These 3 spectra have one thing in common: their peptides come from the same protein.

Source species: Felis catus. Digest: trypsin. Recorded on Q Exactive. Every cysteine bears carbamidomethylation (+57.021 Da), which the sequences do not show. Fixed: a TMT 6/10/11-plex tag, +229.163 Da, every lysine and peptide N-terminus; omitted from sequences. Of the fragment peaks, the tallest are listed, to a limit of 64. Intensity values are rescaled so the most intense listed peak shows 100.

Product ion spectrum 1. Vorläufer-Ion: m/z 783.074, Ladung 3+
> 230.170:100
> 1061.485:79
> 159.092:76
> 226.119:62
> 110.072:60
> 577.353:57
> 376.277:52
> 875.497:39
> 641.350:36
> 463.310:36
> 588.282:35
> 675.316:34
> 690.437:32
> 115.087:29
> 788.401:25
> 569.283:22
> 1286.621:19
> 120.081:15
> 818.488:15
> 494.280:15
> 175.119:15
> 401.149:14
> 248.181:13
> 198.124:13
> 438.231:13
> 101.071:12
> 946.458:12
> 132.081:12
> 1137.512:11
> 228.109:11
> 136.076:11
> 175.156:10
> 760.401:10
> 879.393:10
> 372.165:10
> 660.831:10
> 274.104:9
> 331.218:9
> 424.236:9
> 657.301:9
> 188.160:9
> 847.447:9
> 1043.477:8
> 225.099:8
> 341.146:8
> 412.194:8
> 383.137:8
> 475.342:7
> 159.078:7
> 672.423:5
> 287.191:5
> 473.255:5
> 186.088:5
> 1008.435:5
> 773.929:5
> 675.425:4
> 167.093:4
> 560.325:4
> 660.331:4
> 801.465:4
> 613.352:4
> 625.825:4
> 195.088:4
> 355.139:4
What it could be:
- GGEDSISADPQWGQLNSK	0.99
Interpreted peaks: Q immonium (101.071), SA internal (159.078), W immonium (159.092), GQ internal (186.088), PQ-CO internal (198.124), PQ internal (226.119), tag ion (230.170), SAD internal (274.104), b1 (287.191), DPQ internal (341.146), QWG internal (372.165), y1 (376.277), y2 (463.310), b3 (473.255), y3-NH3 (560.325), y3 (577.353), b4 (588.282), b5-H2O (657.301), y4-H2O (672.423), b5 (675.316), y4 (690.437), a6 (760.401), b6 (788.401), y5-NH3 (801.465), y5 (818.488), b8 (946.458), b9-H2O (1043.477), b9 (1061.485), b11 (1286.621)

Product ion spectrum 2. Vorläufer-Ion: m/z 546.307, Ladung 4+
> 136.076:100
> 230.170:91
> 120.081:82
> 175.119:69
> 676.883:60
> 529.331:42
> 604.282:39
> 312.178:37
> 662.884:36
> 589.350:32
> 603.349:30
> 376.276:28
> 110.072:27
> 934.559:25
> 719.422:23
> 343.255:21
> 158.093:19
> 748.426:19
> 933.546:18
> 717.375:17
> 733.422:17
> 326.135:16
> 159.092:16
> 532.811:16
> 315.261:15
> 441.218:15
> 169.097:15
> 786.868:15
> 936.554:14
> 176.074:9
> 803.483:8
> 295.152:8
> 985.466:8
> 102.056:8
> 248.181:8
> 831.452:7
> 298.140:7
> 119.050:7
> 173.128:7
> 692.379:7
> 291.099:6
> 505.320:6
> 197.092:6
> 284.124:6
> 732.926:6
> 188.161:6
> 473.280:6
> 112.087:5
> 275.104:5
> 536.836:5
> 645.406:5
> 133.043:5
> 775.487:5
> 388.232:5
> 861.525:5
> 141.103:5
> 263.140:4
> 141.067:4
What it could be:
- FTVDRPFLFLIYEHR	0.99
Interpreted peaks: E immonium (102.056), H immonium (110.072), R-NH3 immonium (112.087), F immonium (120.081), Y immonium (136.076), y1-NH3 (158.093), y1 (175.119), tag ion (230.170), y2-NH3 (295.152), y2 (312.178), y3 (441.218), b6 2+ (473.280), b8 2+ (603.349), y4 (604.282), b9 2+ (676.883), b4 (692.379), y5 (717.375), b10 2+ (733.422), b5-NH3 (831.452)

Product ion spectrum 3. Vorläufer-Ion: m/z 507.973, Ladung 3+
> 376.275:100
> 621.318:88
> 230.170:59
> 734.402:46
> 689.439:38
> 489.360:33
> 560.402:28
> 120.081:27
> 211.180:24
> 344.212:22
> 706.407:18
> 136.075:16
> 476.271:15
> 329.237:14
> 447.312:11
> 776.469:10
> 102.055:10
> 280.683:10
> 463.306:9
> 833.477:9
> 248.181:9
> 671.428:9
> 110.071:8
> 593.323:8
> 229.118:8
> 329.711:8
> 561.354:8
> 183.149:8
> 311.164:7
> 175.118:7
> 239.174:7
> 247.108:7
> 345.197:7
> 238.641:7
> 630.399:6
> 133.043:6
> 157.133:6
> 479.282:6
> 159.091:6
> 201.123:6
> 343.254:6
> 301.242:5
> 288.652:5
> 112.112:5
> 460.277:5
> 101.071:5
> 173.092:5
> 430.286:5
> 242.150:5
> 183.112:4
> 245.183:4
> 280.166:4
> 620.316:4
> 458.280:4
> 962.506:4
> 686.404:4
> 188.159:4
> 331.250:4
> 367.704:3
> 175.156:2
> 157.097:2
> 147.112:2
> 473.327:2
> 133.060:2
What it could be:
- NYNLVEALK	0.99
Interpreted peaks: E immonium (102.055), Y immonium (136.075), VE-CO internal (201.123), VE internal (229.118), tag ion (230.170), y2 2+ (245.183), b1 (344.212), y1 (376.275), a2 (479.282), y2 (489.360), a3 (593.323), b3 (621.318), y4-H2O (671.428), y4 (689.439), a4 (706.407), b4 (734.402), b5 (833.477), b6 (962.506)

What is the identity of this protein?
Serpin domain-containing protein (SERPIND1, A0ABI8AET7).

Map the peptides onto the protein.
GGEDSISADPQWGQLNSK (30-47), NYNLVEALK (399-407), FTVDRPFLFLIYEHR (466-480).

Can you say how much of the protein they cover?
Residues covered: 42; residues in the protein: 496; coverage: 8%.